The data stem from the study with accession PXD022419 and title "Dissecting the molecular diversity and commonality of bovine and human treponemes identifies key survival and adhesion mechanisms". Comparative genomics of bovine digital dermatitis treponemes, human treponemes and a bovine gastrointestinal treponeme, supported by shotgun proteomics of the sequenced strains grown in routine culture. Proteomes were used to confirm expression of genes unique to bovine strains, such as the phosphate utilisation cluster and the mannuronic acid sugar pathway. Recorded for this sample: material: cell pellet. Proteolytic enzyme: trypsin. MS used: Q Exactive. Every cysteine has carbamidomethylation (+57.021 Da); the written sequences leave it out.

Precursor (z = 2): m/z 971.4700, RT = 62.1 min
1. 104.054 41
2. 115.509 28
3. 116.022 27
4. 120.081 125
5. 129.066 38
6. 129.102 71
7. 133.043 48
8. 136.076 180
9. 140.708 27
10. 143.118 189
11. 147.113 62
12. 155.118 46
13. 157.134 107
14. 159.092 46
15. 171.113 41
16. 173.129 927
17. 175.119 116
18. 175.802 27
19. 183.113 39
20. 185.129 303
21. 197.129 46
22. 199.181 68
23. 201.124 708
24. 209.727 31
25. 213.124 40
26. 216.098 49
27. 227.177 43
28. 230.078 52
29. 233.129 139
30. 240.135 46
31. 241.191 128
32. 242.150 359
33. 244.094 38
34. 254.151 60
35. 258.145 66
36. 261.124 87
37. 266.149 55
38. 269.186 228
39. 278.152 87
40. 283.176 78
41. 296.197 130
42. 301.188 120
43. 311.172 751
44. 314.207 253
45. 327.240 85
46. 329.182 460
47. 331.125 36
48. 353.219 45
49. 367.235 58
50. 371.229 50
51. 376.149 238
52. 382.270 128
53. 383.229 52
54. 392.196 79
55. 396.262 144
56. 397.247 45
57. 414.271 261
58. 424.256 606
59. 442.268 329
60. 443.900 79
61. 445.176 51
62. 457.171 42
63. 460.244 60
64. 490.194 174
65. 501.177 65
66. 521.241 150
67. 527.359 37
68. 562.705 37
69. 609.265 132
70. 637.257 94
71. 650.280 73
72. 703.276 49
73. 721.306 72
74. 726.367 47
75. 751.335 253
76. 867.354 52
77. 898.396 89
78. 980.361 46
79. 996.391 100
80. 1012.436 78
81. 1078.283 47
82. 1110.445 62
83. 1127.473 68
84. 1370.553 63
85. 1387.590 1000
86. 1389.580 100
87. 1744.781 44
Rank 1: SIIAGIPYDNFTEENMK - 0.99
Mods: none | Elemental formula: C86H132N20O29S | Calculated monoisotopic mass: 1940.9190 Da | Share of listed intensity explained: 64% | Backbone bonds with an ion: 13 of 16 | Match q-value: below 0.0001 | Neutral mass: 1940.925 Da | Residues whose order the peaks leave open: S1-I2, A4-G5, P7-Y8
Peaks accounted for: imm. M (104.054) | imm. F (120.081) | internal-AG (129.066) | y1-H2O (129.102) | imm. Y (136.076) | internal-GI-CO (143.118) | y1 (147.113) | internal-IA-CO (157.134) | internal-GI (171.113) | a2 (173.129) | b2-H2O (183.113) | internal-IA (185.129) | internal-II-CO (199.181) | b2 (201.124) | internal-EN-CO (216.098) | internal-II (227.177) | internal-DN (230.078) | internal-IAG (242.150) | internal-EN (244.094) | y2-NH3 (261.124) | y2 (278.152) | b3-H2O (296.197) | b3 (314.207) | b4-H2O (367.235) | internal-PYD (376.149) | y3 (392.196) | a5 (414.271) | b5-H2O (424.256) | b5 (442.268) | internal-PYDN (490.194) | y4 (521.241) | y10-NH3^2+ (637.257) | y5 (650.280) | y6 (751.335) | y7 (898.396) | y8 (1012.436) | y9-NH3 (1110.445) | y9 (1127.473) | y11-NH3 (1370.553) | y11 (1387.590)